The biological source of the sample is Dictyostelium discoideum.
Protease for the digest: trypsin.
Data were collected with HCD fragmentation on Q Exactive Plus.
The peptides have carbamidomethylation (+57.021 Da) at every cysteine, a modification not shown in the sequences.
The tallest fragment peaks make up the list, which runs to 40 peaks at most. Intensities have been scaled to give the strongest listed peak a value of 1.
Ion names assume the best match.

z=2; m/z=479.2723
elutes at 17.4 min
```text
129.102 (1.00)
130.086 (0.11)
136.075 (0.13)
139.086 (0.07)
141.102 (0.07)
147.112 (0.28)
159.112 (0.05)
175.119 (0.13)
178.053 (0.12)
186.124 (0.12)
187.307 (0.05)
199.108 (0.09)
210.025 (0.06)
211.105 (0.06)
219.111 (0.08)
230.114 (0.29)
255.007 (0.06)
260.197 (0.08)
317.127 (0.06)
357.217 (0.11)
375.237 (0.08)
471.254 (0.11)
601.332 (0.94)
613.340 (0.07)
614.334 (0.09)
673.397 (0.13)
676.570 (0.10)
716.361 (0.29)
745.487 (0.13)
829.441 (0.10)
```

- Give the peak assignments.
  175.119 is y1 +R, 375.237 is y3 +LS, 601.332 is y5 +PE, 716.361 is y6 +D, 829.441 is y7 +I, 357.217 is b3 +KID

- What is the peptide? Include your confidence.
  KIDPELSR
ID confidence: 99%

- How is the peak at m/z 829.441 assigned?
  The peak at m/z 829.441 is y7: the last 7 residues (IDPELSR), charge 1+.